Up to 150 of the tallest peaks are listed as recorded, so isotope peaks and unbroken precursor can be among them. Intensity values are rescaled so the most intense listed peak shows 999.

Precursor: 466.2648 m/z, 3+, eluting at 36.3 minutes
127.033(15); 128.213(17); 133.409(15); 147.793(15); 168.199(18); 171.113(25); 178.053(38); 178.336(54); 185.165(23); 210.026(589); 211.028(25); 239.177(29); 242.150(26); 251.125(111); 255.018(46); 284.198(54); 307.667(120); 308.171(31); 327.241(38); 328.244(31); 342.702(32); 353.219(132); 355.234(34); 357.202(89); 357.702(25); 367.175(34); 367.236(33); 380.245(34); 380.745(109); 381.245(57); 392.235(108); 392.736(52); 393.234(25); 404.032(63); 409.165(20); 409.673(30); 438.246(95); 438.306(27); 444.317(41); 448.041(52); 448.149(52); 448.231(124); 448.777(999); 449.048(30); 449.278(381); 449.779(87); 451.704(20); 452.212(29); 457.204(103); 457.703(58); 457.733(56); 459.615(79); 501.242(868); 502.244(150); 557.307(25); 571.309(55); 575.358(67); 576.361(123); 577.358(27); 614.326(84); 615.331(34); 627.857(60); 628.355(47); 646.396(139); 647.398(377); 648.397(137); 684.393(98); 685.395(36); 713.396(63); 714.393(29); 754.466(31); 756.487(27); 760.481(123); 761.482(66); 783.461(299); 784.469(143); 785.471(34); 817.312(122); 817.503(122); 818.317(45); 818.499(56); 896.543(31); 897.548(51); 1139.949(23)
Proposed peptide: AAVDTLIVIPNDR (prob. 0.99)
Molecular formula: C61H105N17O20
Backbone bonds with an ion: 6 of 12
Stretches of unproven order: D4-L6, P10-R13
Fragment assignments:
| m/z | ion |
|---|---|
| 501.242 | y4 |
| 251.125 | y4++ |
| 614.326 | y5 |
| 307.667 | y5++ |
| 713.396 | y6 |
| 357.202 | y6++ |
| 627.857 | y11++ |
| 242.150 | b3 |
| 571.309 | b6 |
| 684.393 | b7 |
| 783.461 | b8 |
| 896.543 | b9 |
| 308.171 | y5++ isotope |
| 357.702 | y6++ isotope |
| 502.244 | y4 isotope |
| 615.331 | y5 isotope |
| 628.355 | y11++ isotope |
| 685.395 | b7 isotope |
| 714.393 | y6 isotope |
| 784.469 | b8 isotope |
| 785.471 | b8 2nd isotope |

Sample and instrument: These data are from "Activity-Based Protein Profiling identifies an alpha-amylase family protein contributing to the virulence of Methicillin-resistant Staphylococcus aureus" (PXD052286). Sample organism: Staphylococcus aureus. The sample: strain: USA300 JE2; material: cells; medium: tryptic soy agar with 100 mM MgCl2; time: 24 h growth; extract: streptavidin enrichment of probe-labelled proteins. Protease for the digest: trypsin. Spectra were recorded on LTQ Orbitrap using CID fragmentation.